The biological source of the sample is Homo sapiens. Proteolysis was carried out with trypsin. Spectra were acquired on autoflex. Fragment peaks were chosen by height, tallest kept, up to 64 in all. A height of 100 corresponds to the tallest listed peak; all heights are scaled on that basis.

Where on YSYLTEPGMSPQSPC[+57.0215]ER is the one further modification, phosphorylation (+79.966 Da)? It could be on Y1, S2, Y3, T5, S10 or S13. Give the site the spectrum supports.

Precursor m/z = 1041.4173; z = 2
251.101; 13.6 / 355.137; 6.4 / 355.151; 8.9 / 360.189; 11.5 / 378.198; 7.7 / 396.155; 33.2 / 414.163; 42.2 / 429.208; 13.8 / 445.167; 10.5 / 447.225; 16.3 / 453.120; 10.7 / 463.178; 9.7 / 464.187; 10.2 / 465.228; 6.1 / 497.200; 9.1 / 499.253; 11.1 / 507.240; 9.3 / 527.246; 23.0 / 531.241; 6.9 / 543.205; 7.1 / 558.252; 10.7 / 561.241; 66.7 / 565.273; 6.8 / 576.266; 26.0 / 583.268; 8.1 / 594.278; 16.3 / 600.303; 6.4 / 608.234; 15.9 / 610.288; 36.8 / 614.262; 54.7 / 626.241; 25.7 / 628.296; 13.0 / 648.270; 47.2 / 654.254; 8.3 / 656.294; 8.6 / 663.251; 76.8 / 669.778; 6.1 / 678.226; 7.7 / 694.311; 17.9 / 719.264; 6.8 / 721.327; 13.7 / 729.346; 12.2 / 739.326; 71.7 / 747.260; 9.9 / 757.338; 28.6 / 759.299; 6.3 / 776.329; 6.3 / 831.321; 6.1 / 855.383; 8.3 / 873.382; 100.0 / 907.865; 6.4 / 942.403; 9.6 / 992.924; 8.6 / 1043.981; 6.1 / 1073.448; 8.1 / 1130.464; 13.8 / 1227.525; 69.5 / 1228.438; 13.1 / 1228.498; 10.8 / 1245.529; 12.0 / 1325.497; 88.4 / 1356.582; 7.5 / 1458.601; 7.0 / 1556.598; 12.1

Site assignment: S10 (YSYLTEPGMS[+79.9663]PQSPC[+57.0215]ER). The signal assigned to y5 at 648.270, y6 at 776.329 and y7 at 873.382 is compatible with S10 and not with S13. S10 fits y11^2 at 663.251, b6 at 757.338 and y11 at 1325.497; the alternative, T5, fails to. On the basis of b3 at 414.163, y11^2 at 663.251 and y11 at 1325.497, the site that fits is S10, not Y3.

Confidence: 0.99
Assignments: y7 at 873.382, y11 at 1325.497, y11^2 at 663.251, b6-H2O at 739.326, y11-H3PO4 at 1227.525, y4 at 561.241, y11-H3PO4^2 at 614.262, y5 at 648.270, b3 at 414.163, b5-H2O at 610.288, b3-H2O at 396.155, b6 at 757.338, b4 at 527.246, y10-H3PO4 at 1130.464, b2 at 251.101, y10 at 1228.438, b5 at 628.296, a6 at 729.346, int. YLT-H2O at 360.189, a4 at 499.253, int. PGMS[+79.9663] at 453.120, y3 at 464.187, y8-H3PO4 at 942.403, int. YLTE at 507.240, y7-H2O at 855.383, y11-H2O^2 at 654.254, y9-H3PO4 at 1073.448, int. PGMS[+79.9663]PQ at 678.226, int. YLT at 378.198, y12-NH3^2 at 719.264, y15-NH3^2 at 907.865, a5 at 600.303, y6-NH3 at 759.299, y6 at 776.329, int. SYLT at 465.228